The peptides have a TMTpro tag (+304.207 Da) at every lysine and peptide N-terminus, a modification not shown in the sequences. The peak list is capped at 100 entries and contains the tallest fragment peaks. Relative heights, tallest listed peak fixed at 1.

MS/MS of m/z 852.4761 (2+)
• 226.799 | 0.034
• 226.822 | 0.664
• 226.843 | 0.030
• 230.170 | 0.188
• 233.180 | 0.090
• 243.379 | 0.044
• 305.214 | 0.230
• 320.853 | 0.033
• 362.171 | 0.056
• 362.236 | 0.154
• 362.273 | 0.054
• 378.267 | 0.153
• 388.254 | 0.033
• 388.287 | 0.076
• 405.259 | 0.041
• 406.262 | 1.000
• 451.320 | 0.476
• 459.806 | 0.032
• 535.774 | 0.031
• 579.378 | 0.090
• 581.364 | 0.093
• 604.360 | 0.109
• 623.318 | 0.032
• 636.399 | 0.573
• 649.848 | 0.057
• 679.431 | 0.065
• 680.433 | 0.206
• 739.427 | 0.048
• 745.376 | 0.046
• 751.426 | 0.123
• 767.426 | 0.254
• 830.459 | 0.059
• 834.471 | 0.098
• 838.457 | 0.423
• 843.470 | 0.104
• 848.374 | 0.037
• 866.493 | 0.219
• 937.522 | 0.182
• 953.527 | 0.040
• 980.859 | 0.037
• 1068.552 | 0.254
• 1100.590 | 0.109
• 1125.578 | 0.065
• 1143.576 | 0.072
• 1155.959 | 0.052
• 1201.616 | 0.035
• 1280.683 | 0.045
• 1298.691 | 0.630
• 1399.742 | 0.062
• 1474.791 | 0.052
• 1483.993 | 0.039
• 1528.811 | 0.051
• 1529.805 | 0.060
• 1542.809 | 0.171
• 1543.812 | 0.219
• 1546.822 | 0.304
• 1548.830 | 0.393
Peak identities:
451.32 → y1
579.38 → y2
636.40 → y3
751.43 → y4
838.46 → y5
937.52 → y6
1100.59 → y7
1298.69 → y9
649.85 → y9^2
406.26 → b1
604.36 → b3
767.43 → b4
866.49 → b5
953.53 → b6
1068.55 → b7
1125.58 → b8
1280.68 → y9-H2O
378.27 → a1
739.43 → a4
843.47 → parent-H2O^2
362.17 → int. PTY
305.21 → cleaved tag
Shortlist:
1. TPTYVSDGQK (prob. 0.99)
Modified residues: only the fixed ones | Molecular formula: C63[13C]14H124N14[15N]4O24 | Calculated monoisotopic mass: 1702.9387 Da | Precursor mass error: -0.6 ppm | Matched intensity: 59% | Bonds covered: 8 of 9 | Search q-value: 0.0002 | Observed mass: 1702.938 Da

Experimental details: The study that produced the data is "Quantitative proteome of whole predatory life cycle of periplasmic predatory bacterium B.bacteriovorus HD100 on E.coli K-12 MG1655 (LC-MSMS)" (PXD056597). The biological source of the sample is Bdellovibrio bacteriovorus HD100. Sample details: strain: HD100 and K-12 MG1655; material: cell pellet; genotype: wild type; medium: Ca/HEPES buffer. Proteins were subjected to digestion with trypsin. Mass spectrometer: Orbitrap Fusion Lumos.